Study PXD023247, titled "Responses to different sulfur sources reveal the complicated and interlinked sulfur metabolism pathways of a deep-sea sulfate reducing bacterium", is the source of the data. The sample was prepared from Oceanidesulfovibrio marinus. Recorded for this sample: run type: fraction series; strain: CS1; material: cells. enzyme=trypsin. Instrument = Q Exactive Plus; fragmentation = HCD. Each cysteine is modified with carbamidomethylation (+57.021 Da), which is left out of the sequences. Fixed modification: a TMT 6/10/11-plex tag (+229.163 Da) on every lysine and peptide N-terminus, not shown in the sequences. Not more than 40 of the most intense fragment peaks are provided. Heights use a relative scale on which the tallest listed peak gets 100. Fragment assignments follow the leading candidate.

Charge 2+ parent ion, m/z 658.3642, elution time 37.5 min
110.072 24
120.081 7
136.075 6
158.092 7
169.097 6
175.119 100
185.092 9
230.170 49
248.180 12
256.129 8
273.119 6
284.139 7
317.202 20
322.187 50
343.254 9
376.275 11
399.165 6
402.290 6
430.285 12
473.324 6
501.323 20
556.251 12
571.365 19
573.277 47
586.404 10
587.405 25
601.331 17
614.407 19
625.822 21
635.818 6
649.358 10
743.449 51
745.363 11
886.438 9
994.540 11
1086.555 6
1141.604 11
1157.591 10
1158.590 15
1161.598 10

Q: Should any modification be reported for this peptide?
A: Yes, the peptide carries deamidation on Q5.

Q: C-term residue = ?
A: R, that is, arginine.

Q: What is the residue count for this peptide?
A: Its length is 9 residues.

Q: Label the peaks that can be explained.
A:
158.092 y1-17
175.119 y1
230.170 tag ion
273.119 y2-17
284.139 int. PW
317.202 b1
399.165 int. PWD
402.290 a2
430.285 b2
473.324 a3
501.323 b3
556.251 y4-17
573.277 y4
614.407 b4
649.358 p-18^2
743.449 b5
886.438 y7
1141.604 b8

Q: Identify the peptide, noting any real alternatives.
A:
1. SIAIQ[Deamidated]PWDR: 99%